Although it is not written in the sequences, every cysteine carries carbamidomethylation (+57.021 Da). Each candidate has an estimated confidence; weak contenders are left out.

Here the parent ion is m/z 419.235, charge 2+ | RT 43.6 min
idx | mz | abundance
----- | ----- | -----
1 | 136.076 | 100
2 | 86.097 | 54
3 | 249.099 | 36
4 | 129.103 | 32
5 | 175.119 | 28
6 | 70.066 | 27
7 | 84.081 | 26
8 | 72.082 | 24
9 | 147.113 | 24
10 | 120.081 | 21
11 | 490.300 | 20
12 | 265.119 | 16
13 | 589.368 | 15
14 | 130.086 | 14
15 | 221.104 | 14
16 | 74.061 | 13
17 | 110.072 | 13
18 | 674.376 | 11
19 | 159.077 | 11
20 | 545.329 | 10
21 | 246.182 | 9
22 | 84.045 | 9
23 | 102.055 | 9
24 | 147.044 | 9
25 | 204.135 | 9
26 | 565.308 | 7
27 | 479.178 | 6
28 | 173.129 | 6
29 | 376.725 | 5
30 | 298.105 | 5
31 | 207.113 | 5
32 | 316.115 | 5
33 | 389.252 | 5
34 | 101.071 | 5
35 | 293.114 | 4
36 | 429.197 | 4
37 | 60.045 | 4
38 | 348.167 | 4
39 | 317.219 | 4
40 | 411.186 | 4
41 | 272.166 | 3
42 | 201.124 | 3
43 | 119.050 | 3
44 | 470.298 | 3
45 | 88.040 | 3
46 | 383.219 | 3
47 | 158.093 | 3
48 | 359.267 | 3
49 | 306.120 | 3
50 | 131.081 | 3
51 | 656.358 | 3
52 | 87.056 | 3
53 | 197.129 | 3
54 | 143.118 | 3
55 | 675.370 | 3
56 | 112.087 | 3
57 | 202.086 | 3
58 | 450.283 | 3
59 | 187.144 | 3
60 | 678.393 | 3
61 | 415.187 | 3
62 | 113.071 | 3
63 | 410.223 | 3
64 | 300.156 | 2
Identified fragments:
175.119,y1
389.252,y3
490.300,y4
589.368,y5
249.099,b2
348.167,b3
158.093,y1-NH3
84.045,a1
221.104,a2
72.082,imm(V)
74.061,imm(T)
86.097,imm(L/I)
101.071,imm(Q)
110.072,imm(H)
112.087,imm(R-NH3)
Assignment: [-17.0265]-QHVTTLR (prob. 95%)
PTMs: cyclisation to pyroglutamate on the N-terminus
Explained intensity: 35%
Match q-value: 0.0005
From protein: Protein regulator of cytokinesis 1 (PRC1, O43663)
Protein's organism: Homo sapiens
Precursor neutral mass: 836.455 Da
Stretches of unproven order: Q1-H2, T5-L6

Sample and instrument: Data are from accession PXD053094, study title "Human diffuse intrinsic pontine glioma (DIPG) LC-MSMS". Species of origin: Homo sapiens. Recorded for this sample: material: anti-Flag immunoprecipitate from whole-cell lysate; extract: Flag affinity pull-down, SDS-PAGE gel bands. The proteins were cleaved with trypsin. Instrument: Q Exactive HF (fragmentation by HCD).